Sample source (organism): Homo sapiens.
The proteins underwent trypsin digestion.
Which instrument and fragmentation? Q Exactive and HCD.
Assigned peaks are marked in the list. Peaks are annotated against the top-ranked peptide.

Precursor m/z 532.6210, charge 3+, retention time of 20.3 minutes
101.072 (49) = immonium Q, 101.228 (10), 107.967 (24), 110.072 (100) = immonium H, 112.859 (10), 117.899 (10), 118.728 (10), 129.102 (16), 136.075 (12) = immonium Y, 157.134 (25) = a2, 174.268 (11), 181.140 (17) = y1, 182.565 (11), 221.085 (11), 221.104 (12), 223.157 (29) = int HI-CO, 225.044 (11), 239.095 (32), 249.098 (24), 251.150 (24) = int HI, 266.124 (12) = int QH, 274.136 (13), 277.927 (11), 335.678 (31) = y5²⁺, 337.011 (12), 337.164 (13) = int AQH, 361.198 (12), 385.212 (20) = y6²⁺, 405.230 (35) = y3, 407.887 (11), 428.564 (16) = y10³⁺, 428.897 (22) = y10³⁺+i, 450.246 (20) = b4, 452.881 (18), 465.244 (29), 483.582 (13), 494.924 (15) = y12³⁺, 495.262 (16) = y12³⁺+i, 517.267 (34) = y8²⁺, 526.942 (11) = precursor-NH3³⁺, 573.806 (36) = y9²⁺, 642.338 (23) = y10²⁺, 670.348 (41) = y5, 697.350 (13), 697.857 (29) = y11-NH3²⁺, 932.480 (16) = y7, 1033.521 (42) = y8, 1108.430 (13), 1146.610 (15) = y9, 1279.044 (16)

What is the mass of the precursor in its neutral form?
In daltons, 1594.841, from (m/z − 1.00728) × 3.

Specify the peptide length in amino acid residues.
The peptide is 13 residues long.

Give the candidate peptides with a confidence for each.
1) LAQHITYVHQHSR[Label:13C(6)]	high, 99%